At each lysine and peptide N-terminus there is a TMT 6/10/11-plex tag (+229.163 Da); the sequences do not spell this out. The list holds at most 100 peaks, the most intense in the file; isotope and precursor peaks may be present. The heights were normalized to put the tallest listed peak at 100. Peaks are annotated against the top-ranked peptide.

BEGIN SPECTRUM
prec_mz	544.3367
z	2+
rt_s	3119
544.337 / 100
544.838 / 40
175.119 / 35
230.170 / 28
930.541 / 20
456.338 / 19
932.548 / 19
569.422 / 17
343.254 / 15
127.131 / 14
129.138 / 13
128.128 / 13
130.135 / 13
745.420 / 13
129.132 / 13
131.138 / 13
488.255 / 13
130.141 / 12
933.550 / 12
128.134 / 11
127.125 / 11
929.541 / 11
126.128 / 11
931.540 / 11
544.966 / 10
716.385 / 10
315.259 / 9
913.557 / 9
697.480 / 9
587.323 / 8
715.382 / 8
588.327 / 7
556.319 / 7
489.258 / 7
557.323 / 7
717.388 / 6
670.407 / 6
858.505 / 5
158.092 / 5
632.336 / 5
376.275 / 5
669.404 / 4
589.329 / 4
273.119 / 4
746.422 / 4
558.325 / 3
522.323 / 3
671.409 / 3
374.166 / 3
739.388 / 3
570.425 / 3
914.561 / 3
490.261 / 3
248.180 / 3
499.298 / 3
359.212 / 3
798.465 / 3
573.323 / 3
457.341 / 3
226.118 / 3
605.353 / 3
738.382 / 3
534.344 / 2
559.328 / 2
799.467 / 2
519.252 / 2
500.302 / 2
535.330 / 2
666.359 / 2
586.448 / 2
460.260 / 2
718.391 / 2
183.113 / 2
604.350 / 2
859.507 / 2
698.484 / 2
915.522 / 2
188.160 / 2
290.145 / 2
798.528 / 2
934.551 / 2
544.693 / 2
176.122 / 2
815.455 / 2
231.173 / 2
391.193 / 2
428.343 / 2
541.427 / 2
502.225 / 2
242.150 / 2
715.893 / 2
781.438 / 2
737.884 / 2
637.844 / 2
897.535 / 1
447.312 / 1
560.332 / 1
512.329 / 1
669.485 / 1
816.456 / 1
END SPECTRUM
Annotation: 175.12 (y1 +R), 290.15 (y2 +D), 391.19 (y3 +T), 519.25 (y4 +Q), 632.34 (y5 +L), 745.42 (y6 +L), 343.25 (b1 +I), 456.34 (b2 +L), 569.42 (b3 +L), 697.48 (b4 +Q), 798.53 (b5 +T), 913.56 (b6 +D), 158.09 (y1-NH3), 273.12 (y2-NH3), 374.17 (y3-NH3), 502.23 (y4-NH3), 315.26 (a1), 428.34 (a2), 541.43 (a3), 669.49 (a4), 535.33 (precursor-H2O++), 544.34 (precursor++), 230.17 (cleaved tag), 126.13 (reporter ion), 127.13 (reporter ion), 127.13 (reporter ion), 128.13 (reporter ion), 128.13 (reporter ion), 129.13 (reporter ion), 129.14 (reporter ion), 130.14 (reporter ion), 130.14 (reporter ion), 131.14 (reporter ion), 176.12 (y1 13C), 231.17 (cleaved tag 13C), 457.34 (b2 13C), 544.84 (precursor++ 13C), 570.43 (b3 13C), 698.48 (b4 13C), 746.42 (y6 13C), 914.56 (b6 13C)
Proposed sequence: ILLQTDR
Match confidence: 0.99
PTMs: only the fixed ones; Chemical formula: C45[13C]4H87N12[15N]O14; Error: -1.1 ppm; Explained intensity: 64%; Bonds covered: 6 of 6; Order taken from the database: none

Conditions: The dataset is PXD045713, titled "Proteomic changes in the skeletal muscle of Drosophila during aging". The sample material stems from Drosophila melanogaster. Proteins were cut into peptides with trypsin. Instrument: Orbitrap Fusion, HCD.